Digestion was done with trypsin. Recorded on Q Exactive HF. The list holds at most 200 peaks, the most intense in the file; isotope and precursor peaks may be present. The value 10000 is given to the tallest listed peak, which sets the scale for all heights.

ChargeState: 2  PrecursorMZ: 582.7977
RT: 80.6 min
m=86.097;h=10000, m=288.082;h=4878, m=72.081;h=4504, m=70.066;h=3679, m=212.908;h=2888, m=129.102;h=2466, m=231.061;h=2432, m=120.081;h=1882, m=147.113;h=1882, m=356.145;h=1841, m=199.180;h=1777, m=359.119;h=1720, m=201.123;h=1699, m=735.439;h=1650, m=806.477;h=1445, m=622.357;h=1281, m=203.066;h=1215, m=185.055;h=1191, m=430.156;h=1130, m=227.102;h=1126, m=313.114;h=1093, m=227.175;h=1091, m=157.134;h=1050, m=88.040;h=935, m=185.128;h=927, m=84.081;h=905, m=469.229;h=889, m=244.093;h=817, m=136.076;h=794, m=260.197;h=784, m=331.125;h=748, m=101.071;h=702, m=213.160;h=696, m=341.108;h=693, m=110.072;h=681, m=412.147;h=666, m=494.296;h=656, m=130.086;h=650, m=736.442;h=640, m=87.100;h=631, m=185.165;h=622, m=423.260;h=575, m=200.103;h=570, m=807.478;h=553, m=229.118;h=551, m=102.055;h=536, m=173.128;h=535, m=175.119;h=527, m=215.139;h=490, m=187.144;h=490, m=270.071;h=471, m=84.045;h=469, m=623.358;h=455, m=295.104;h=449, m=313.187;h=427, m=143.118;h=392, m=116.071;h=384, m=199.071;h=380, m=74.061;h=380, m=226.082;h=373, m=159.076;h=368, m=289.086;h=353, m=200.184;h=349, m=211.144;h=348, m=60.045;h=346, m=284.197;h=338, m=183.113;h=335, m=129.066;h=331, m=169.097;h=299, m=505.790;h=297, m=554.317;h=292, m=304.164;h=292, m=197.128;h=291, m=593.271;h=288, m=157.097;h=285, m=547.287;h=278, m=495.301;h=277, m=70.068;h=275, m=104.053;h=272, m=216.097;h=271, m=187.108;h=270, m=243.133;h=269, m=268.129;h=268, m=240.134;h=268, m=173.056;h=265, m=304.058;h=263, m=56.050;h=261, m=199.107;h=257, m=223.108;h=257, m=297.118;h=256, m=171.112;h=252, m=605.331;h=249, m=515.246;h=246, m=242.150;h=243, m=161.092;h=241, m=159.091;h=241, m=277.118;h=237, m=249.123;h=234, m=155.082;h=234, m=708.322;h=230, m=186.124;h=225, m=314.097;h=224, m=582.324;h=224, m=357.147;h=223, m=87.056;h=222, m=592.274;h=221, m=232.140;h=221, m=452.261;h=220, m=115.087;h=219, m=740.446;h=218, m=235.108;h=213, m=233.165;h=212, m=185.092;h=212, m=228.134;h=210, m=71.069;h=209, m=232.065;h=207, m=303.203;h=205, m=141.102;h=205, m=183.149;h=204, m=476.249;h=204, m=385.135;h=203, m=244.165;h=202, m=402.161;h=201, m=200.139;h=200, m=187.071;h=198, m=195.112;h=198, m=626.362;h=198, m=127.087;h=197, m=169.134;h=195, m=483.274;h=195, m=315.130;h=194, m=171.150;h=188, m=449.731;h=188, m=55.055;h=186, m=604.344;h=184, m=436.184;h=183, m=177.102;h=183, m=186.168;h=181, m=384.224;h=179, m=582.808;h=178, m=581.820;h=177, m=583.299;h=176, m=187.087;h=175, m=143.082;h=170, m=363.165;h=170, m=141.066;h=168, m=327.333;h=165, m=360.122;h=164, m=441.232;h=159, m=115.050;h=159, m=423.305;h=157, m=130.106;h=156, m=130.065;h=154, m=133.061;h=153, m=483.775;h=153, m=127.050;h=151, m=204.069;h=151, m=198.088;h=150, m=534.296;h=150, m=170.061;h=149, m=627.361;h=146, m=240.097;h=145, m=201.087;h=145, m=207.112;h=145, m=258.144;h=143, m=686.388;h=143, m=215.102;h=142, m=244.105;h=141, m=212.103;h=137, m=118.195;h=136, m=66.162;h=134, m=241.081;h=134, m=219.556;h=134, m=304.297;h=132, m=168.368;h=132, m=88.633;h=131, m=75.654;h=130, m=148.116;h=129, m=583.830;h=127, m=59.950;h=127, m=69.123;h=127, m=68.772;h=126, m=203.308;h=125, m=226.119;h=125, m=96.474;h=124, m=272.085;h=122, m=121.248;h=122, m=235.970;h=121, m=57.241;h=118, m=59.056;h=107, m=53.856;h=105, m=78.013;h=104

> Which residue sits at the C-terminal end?
K = lysine.

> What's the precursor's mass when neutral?
It comes to 1163.581 Da, via (m/z − 1.00728) × 2.

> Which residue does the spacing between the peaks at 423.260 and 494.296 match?
The gap comes to 71.036. The residue that fits is alanine (A), residue mass 71.037.

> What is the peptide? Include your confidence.
1) DDGAAIQAYLK 0.99

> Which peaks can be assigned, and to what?
84.045 -> imm(Q-17), 84.081 -> imm(K-17), 86.097 -> imm(L/I), 87.100 -> imm(L/I) iso1, 88.040 -> a1, 101.071 -> imm(Q), 129.102 -> y1-18, 130.086 -> y1-17, 130.106 -> y1-18 iso1, 136.076 -> imm(Y), 147.113 -> y1, 148.116 -> y1 iso1, 200.103 -> int(GAA), 203.066 -> a2, 204.069 -> a2 iso1, 231.061 -> b2, 232.065 -> b2 iso1, 244.093 -> int(DGA), 260.197 -> y2, 270.071 -> b3-18, 288.082 -> b3, 289.086 -> b3 iso1, 313.187 -> int(AIQ), 315.130 -> int(DGAA), 331.125 -> a4, 341.108 -> b4-18, 359.119 -> b4, 360.122 -> b4 iso1, 363.165 -> int(QAY), 384.224 -> int(AAIQ), 402.161 -> a5, 412.147 -> b5-18, 423.260 -> y3, 430.156 -> b5, 476.249 -> int(IQAY), 494.296 -> y4, 495.301 -> y4 iso1, 605.331 -> y5-17, 622.357 -> y5, 623.358 -> y5 iso1, 735.439 -> y6, 736.442 -> y6 iso1, 806.477 -> y7, 807.478 -> y7 iso1

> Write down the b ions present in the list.
b2, b3, b4 and b5.